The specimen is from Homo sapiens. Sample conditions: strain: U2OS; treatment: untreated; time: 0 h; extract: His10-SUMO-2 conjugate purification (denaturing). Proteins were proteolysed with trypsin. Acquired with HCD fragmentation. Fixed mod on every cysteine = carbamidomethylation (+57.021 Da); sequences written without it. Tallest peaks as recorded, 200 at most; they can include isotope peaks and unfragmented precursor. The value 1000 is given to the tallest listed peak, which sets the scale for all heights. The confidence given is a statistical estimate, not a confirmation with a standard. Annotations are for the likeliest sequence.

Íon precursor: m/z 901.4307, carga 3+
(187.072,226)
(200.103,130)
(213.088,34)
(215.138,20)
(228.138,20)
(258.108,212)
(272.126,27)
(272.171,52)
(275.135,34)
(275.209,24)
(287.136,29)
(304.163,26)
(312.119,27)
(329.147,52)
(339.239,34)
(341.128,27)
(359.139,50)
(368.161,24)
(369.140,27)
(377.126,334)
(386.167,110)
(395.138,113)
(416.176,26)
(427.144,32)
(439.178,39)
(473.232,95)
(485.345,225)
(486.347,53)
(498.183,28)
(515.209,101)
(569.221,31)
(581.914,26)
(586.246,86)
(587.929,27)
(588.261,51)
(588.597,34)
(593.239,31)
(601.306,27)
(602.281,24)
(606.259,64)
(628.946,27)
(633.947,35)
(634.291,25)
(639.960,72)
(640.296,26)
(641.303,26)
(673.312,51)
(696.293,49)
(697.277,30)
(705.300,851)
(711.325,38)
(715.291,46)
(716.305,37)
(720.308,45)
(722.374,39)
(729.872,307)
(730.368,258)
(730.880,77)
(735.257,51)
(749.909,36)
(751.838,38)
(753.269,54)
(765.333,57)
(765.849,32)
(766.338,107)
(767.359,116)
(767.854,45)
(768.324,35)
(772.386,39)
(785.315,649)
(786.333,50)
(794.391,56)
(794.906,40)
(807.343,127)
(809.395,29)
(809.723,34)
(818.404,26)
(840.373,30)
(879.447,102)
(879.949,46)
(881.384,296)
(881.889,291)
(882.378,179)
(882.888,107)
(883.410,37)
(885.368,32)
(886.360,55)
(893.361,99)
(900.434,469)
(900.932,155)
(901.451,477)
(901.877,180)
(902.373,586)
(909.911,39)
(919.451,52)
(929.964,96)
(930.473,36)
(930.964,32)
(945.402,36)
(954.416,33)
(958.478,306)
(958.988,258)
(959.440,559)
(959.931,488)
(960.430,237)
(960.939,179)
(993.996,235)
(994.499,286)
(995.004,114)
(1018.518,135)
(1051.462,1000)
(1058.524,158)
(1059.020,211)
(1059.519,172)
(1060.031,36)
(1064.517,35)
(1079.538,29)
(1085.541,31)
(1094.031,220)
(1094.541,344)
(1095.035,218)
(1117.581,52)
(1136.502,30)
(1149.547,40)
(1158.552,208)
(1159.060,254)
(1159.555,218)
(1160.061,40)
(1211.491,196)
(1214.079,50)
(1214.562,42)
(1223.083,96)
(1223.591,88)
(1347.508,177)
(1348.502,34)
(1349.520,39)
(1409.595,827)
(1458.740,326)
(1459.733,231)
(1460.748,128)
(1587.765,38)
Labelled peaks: 275.209 y2 +KK, 485.345 y4 +PL, 1458.740 y14, 729.872 y14^2, 1587.765 y15 +E, 794.391 y15^2, 879.447 y17^2 +GL, 929.964 y18^2 +T, 958.478 y19^2 +G, 993.996 y20^2 +A, 1058.524 y21^2 +E, 1094.031 y22^2 +A, 1158.552 y23^2 +E, 187.072 b2 +DA, 258.108 b3 +A, 386.167 b4 +Q, 515.209 b5 +E, 586.246 b6 +A, 715.291 b7 +E, 786.333 b8 +A, 1085.541 y22-NH3^2, 1149.547 y23-H2O^2, 1214.079 y24-NH3^2, 368.161 b4-H2O, 369.140 b4-NH3, 498.183 b5-NH3, 569.221 b6-NH3, 697.277 b7-H2O, 768.324 b8-H2O, 272.126 internal-AEA, 287.136 internal-AGTG, 329.147 internal-AQE, 339.239 internal-PLK, 486.347 y4 M+1, 730.368 y14^2 M+1, 879.949 y17^2 M+1, 930.473 y18^2 M+1, 958.988 y19^2 M+1, 994.499 y20^2 M+1, 995.004 y20^2 M+2, 1059.020 y21^2 M+1, 1059.519 y21^2 M+2, 1094.541 y22^2 M+1, 1095.035 y22^2 M+2, 1159.060 y23^2 M+1, 1159.555 y23^2 M+2, 1160.061 y23^2 M+3, 1459.733 y14 M+1, 1460.748 y14 M+2
Top hit: DAAQEAEAGTGLEPGSNSGQCSVPLKK isolated at M+1
Probability correct: 0.90
Calculated mass: 2700.2661 Da | Taxon: Homo sapiens
Apparently also in the isolation window: FSCPTCPFSCQQER (2+), giving 304.163 y2, 395.138 b3, 593.239 b5, 720.308 y5, 753.269 b6, 807.343 y6, 1051.462 y8, 1211.491 y9, 1409.595 y11